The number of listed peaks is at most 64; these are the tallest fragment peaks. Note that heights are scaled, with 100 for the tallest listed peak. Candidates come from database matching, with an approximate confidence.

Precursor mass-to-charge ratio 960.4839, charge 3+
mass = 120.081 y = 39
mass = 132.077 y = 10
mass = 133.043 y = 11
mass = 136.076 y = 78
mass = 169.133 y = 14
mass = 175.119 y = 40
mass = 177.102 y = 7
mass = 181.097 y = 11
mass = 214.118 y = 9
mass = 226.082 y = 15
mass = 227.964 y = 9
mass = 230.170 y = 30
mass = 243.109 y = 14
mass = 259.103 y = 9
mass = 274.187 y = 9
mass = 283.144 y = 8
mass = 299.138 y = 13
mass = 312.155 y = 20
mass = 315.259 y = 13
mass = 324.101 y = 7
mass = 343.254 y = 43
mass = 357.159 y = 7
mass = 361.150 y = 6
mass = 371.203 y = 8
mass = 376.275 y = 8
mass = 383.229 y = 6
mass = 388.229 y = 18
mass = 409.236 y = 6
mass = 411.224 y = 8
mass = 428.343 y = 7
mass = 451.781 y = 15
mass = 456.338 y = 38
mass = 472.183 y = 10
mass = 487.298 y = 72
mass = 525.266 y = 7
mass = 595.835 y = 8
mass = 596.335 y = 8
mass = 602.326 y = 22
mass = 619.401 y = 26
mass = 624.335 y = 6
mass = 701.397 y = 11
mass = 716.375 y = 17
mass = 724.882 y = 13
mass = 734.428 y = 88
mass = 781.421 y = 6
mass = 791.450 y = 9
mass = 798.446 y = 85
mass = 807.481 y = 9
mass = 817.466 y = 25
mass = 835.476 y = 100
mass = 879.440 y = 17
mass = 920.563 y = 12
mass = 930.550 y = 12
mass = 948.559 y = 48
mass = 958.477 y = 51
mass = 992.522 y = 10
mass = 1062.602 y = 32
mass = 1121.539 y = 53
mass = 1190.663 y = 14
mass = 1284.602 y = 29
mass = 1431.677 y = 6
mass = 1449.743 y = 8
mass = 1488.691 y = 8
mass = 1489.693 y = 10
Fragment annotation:
175.119 → y1
274.187 → y2
388.229 → y3
487.298 → y4
602.326 → y5
701.397 → y6
798.446 → y7
958.477 → y8
1121.539 → y9
1284.602 → y10
1431.677 → y11
1488.691 → y12
343.254 → b1
456.338 → b2
619.401 → b3
734.428 → b4
835.476 → b5
948.559 → b6
1062.602 → b7
1190.663 → b8
371.203 → y3-NH3
781.421 → y7-NH3
817.466 → b5-H2O
930.550 → b6-H2O
315.259 → a1
428.343 → a2
807.481 → a5
920.563 → a6
214.118 → internal VN
243.109 → internal NQ
259.103 → internal SNG
312.155 → internal PVD
324.101 → internal YC[+57.0215]
357.159 → internal C[+57.0215]PV
411.224 → internal PVDV
472.183 → internal C[+57.0215]PVD
525.266 → internal PVDVN
624.335 → internal PVDVNV
120.081 → imm F
133.043 → imm C(cam)
136.076 → imm Y
230.170 → cleaved tag
1489.693 → y12 isotope
Sequences that fit:
1. [+229.1629]-LIYDTINQSNGFYYC[+57.0215]PVDVNVR - 99%
Calculated mass: 2878.4163 Da | Matched intensity: 84% | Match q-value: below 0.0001 | Measured neutral mass: 2878.430 Da

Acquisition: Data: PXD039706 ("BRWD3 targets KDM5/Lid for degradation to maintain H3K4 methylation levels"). The specimen is from Drosophila melanogaster. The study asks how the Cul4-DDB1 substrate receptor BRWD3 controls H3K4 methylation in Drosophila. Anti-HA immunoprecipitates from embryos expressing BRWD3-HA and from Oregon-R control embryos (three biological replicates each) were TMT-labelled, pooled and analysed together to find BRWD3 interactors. Experimental condition: material: embryos; time: 18-24 h after egg laying; extract: anti-HA immunoprecipitation; mixed conditions: BRWD3-HA IP and Oregon-R control IP, 3 replicates each. Peptides were generated by digestion with trypsin. The peptide ions were fragmented by HCD; the mass spectrometer was Orbitrap Fusion.